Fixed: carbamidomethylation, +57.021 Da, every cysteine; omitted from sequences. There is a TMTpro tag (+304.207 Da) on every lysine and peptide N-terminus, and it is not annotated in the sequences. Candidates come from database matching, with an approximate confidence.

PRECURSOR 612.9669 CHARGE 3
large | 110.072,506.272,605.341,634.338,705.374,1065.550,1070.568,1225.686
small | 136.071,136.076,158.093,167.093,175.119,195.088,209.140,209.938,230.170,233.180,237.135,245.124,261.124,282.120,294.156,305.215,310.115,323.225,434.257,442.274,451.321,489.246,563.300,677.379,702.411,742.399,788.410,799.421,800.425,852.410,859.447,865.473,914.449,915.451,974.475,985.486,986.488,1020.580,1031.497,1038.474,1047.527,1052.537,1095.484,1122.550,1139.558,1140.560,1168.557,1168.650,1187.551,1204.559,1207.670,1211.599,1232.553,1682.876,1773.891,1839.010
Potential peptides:
  EEAAM(ox)AN(deam)GHVPYAR (very high)
Modifications: oxidation on M5 and deamidation on N7; Calculated monoisotopic mass: 1835.8797 Da; Precursor mass error: -0.4 ppm; Share of listed intensity explained: 54%; Bond coverage: 11 of 13; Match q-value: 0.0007; Source protein: Rho family-interacting cell polarization regulator 1 (RIPOR1, A0A9F2RB80); Location: 429-442
Assignments: 175.12 [y1] | 506.27 [y4] | 605.34 [y5] | 742.40 [y6] | 799.42 [y7] | 914.45 [y8] | 985.49 [y9] | 434.26 [b1] | 563.30 [b2] | 634.34 [b3] | 705.37 [b4] | 852.41 [b5] | 1038.47 [b7] | 1232.55 [b9] | 158.09 [y1-NH3] | 489.25 [y4-NH3] | 245.12 [y4-NH3++] | 1139.56 [y11-CH4SO] | 788.41 [b5-CH4SO] | 859.45 [b6-CH4SO] | 974.48 [b7-CH4SO] | 1031.50 [b8-CH4SO] | 1168.56 [b9-CH4SO] | 677.38 [a4] | 1204.56 [a9] | 167.09 [int. GH-CO] | 195.09 [int. GH] | 209.14 [int. HV-CO] | 237.14 [int. HV] | 261.12 [int. PY] | 294.16 [int. GHV] | 310.12 [int. N(deam)GH] | 110.07 [imm. H] | 136.08 [imm. Y] | 305.22 [intact tag]

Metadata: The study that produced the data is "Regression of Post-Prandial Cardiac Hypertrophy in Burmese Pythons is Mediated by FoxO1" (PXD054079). Species: Python bivittatus. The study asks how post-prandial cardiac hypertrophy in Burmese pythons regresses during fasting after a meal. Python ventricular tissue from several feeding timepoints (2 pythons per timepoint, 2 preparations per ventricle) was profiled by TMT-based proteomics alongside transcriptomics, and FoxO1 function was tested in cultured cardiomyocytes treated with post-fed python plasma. Sample details: material: heart ventricle tissue; mixed: pooled feeding timepoints (TMT multiplex). For digestion, trypsin was used. Mass spectrometer: Q Exactive HF-X. Note that fragments of known charge are reported as if singly charged.